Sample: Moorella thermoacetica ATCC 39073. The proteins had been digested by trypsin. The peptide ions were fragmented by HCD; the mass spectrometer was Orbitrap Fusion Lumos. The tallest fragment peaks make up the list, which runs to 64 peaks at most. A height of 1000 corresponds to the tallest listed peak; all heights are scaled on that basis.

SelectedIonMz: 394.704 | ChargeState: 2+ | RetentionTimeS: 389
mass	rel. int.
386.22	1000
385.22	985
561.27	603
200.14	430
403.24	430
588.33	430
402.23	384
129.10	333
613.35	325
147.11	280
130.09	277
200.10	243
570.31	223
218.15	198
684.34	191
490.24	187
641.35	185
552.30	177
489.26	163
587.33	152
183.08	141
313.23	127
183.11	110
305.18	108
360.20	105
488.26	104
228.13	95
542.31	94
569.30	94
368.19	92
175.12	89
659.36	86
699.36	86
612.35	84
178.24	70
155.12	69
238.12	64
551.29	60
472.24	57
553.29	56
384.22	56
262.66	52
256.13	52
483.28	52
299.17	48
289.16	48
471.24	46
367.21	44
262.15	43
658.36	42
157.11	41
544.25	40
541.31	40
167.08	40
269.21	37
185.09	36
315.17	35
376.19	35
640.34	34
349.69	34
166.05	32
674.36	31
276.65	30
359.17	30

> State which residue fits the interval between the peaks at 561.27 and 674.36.
The interval measures 113.09 and matches leucine or isoleucine (L/I), residue mass 113.08.

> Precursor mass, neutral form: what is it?
787.393 Da, found by subtracting 1.00728 from the m/z and multiplying the difference by 2.

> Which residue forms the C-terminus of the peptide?
Arginine, written R.

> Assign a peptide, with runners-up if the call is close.
NLANNSR (prob. 0.99)

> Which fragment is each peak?
175.12 is y1; 262.15 is y2; 376.19 is y3; 490.24 is y4; 561.27 is y5; 674.36 is y6; 228.13 is b2; 299.17 is b3; 157.11 is y1-H2O; 359.17 is y3-NH3; 544.25 is y5-NH3; 200.14 is a2
Probable co-eluting peptide: RIDPSAK (2+), giving 147.11 is y1; 218.15 is y2; 305.18 is y3; 385.22 is b3; 402.23 is y4; 569.30 is b5; 640.34 is b6